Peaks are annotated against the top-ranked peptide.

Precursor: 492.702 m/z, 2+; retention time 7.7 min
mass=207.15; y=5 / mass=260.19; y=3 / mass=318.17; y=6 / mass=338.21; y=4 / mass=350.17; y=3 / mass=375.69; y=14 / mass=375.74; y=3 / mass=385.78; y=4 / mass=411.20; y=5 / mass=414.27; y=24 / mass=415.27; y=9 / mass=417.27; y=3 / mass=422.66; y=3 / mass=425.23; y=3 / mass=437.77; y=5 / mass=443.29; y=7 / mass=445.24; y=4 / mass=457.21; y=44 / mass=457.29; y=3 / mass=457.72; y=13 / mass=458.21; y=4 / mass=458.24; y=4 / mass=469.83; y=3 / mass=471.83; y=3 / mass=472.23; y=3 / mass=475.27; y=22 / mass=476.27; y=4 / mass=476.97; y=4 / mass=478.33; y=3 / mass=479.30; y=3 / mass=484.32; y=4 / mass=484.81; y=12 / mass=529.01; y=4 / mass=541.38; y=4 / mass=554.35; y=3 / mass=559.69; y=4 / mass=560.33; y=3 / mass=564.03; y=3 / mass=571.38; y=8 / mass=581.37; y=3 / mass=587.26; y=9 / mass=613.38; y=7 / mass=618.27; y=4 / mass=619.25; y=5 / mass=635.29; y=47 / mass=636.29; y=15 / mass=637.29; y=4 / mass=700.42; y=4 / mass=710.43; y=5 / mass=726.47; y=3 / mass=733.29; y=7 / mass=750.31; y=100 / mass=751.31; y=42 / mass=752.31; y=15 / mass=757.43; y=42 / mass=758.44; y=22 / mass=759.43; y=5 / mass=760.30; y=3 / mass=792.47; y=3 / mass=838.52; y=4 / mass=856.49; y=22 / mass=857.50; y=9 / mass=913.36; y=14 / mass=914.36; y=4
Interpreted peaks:
y5	750.31
y4	635.29
y6^2 or y3-H2O	457.21
y5 M+1	751.31
y3	475.27
y4 M+1	636.29
y6	913.36
y5^2	375.69
y5-NH3	733.29
a2	207.15
y4-NH3	618.27
y6 M+1	914.36
y2	338.21
y3 M+1	476.27
b3	350.17
Peptide matches:
1. AYDC[Carbamidomethyl]HRY [99%]
Mods: carbamidomethylation on C4; Chemical formula: C42H57N13O13S; Calculated mass: 983.3920 Da; Intensity explained: 49%; Bond coverage: 5 of 6; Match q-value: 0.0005; Taxon: Homo sapiens; Stretches of unproven order: R6-Y7

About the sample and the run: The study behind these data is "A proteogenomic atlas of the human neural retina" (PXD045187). Derived from Homo sapiens. Recorded for this sample: material: neural retina; clinical group: healthy (no visual impairment). Enzyme: chymotrypsin. Acquired on timsTOF Pro 2. Low-resolution MS/MS; allow 0.5 m/z on fragment masses.